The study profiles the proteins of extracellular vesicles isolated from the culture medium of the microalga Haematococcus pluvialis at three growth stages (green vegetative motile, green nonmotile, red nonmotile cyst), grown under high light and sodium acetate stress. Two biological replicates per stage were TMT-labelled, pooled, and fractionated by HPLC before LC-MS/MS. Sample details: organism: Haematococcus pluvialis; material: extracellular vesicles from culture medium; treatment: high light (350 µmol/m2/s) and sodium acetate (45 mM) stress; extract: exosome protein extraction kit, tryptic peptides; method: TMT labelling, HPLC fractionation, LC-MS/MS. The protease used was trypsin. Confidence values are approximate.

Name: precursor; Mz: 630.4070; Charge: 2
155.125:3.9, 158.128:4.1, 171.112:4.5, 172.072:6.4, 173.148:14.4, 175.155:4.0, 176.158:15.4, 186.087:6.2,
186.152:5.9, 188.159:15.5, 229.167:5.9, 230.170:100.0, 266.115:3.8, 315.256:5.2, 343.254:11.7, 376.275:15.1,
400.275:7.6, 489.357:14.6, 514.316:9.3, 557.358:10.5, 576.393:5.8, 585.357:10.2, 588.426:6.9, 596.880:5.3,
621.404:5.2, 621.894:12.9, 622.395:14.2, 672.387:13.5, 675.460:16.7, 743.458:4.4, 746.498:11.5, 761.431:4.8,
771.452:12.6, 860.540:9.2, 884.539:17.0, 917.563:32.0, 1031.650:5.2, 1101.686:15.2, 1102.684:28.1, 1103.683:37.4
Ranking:
1) (+229.16)-IGNASVIK(+229.16): confident, 99%
Modified residues: a TMT 6/10/11-plex tag on the N-terminus and a TMT 6/10/11-plex tag on K8 | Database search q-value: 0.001 | Protein: Pyruvate kinase (HaLaN_06731, A0A699YU80) | Observed mass: 1258.799 Da
Labelled peaks: 376.275 = y1, 489.357 = y2, 588.426 = y3, 675.460 = y4, 746.498 = y5, 860.540 = y6, 917.563 = y7, 343.254 = b1, 400.275 = b2, 514.316 = b3, 585.357 = b4, 672.387 = b5, 771.452 = b6, 884.539 = b7, 315.256 = a1, 557.358 = a4, 743.458 = a6, 621.404 = parent-H2O^2, 621.894 = parent-NH3^2, 230.170 = whole tag, 622.395 = parent-NH3^2 iso1